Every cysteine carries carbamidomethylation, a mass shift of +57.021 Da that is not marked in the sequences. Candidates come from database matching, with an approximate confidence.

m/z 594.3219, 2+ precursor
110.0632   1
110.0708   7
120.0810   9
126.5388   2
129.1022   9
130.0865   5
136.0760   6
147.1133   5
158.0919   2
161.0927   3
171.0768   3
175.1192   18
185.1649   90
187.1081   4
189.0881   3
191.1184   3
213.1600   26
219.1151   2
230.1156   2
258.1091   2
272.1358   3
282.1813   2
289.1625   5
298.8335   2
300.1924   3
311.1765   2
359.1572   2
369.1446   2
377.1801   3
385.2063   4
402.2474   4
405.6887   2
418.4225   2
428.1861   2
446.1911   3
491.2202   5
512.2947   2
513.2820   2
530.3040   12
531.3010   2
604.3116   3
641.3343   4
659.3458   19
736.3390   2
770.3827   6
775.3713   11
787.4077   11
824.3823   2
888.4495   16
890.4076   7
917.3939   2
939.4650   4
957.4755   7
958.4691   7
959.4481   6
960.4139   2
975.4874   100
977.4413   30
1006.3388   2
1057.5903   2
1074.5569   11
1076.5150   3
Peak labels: y1-NH3 = 158.0919, internal-ST-CO = 161.0927, internal-ST-H2O = 171.0768, y1 = 175.1192, a2 = 185.1649, internal-VS = 187.1081, internal-ST = 189.0881, b2 = 213.1600, internal-TQ = 230.1156, internal-QE = 258.1091, y2-NH3 = 272.1358, b3-H2O = 282.1813, y2 = 289.1625, b3 = 300.1924, internal-TQE = 359.1572, y6-H2O++ = 385.2063, y3 = 402.2474, internal-STQE = 446.1911, y4-H2O = 512.2947, y4-NH3 = 513.2820, y4 = 530.3040, y5-H2O = 641.3343, y5 = 659.3458, y6-NH3 = 770.3827, y6 = 787.4077, y7 = 888.4495, y8-H2O = 957.4755, y8-NH3 = 958.4691, y8 = 975.4874, y9 = 1074.5569
Peptide: IVSTQEQLNR, 99%
Mods: none | Monoisotopic mass: 1186.6306 Da | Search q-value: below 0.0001 | Organism: Oryctolagus cuniculus | Observed mass: 1186.629 Da | Residues the ladder does not order: none

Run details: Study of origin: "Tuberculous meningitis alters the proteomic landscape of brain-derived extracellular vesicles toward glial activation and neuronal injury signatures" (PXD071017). The specimen is from Oryctolagus cuniculus. Brain-derived extracellular vesicles were isolated from young rabbits with tuberculous meningitis (Mycobacterium tuberculosis infection) and from age-matched uninfected controls. Label-free proteomics compared the EV protein content between infected and uninfected animals, with 5 animals per group. Sample conditions: material: brain-derived extracellular vesicles. Enzyme: trypsin. Mass spectrometer: Orbitrap Exploris 240.